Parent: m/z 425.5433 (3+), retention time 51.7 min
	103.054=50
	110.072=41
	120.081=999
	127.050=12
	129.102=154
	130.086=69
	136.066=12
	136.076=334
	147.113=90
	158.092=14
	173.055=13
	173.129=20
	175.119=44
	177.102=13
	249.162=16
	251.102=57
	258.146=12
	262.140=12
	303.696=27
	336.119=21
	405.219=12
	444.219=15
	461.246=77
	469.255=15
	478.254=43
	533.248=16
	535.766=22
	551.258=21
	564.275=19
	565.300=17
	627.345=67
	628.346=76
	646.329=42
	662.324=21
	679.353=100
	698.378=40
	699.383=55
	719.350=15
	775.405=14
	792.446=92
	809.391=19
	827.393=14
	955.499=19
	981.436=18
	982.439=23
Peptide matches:
1) FGDYLNRFDK 99%
Modified residues: none; Formula: C59H83N15O17; Cleavages seen: 6 of 9; Protein: Chromosome partition protein Smc (smc, A0AAX1K2Y6); Protein positions: 1124-1133; Organism: Streptococcus mutans; Residues whose order the peaks leave open: Y4-L5, N6-F8
Ion assignments: 120.08 Imm-F; 129.10 y1-H2O; 130.09 y1-NH3; 136.08 Imm-Y; 147.11 y1; 173.06 int(GD); 177.10 a2; 262.14 y2; 336.12 int(GDY); 478.25 y7(2+); 533.25 int(NRFD); 535.77 y8(2+); 564.28 y9(2+); 662.32 y5-NH3; 679.35 y5; 775.41 y6-NH3; 955.50 y7

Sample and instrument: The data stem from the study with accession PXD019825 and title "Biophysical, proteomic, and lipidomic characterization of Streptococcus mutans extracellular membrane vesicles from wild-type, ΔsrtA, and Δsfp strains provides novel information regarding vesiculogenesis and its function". The sample analysed here came from Streptococcus mutans serotype C. The sample: material: cytoplasmic membrane; medium: Terleckyj defined medium; genotype: srtA deletion. Digestion protease: trypsin. Tandem mass spectra were obtained on Q Exactive HF.